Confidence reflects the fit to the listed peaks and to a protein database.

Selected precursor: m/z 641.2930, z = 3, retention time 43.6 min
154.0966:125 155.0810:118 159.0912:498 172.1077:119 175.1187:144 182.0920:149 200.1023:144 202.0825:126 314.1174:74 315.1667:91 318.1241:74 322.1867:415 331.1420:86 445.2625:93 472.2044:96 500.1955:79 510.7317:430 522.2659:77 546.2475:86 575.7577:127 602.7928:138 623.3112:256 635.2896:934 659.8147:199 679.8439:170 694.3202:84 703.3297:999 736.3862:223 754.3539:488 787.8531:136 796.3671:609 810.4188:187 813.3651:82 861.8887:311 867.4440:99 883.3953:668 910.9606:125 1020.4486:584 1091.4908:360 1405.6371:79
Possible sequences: {"QAMWSNLAHEMTAEFR": 0.99}
Modified residues: none
Monoisotopic mass: 1920.8611 Da
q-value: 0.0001
Ions assigned: {"159.0912": "W immonium", "172.1077": "a2", "175.1187": "y1", "182.0920": "b2-H2O", "200.1023": "b2", "202.0825": "internal SN", "314.1174": "b3-NH3", "315.1667": "internal SNL", "318.1241": "internal MW", "322.1867": "y2", "331.1420": "b3", "500.1955": "b4-NH3", "510.7317": "y8(2+)", "522.2659": "y4", "546.2475": "y9(2+)", "575.7577": "b10-H2O(2+)", "602.7928": "y10(2+)", "623.3112": "y5", "635.2896": "prec-H2O(3+)", "659.8147": "y11(2+)", "694.3202": "y12-H2O(2+)", "703.3297": "y12(2+)", "754.3539": "y6", "787.8531": "y13-NH3(2+)", "796.3671": "y13(2+)", "813.3651": "b7-H2O", "861.8887": "y14(2+)", "883.3953": "y7", "1020.4486": "y8", "1091.4908": "y9", "1405.6371": "y12"}

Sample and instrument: The sample comes from Arabidopsis thaliana. The study asks how the disordered TPLATE complex subunits AtEH1 and AtEH2 drive biomolecular condensation during clathrin-mediated endocytosis in plants. Proximity labelling with AtEH1 fused to TurboID in Arabidopsis cell suspension cultures identified proximal proteins, compared against a large set of TurboID experiments with unrelated baits. Proteins were proteolysed with trypsin. Data were collected on Q Exactive.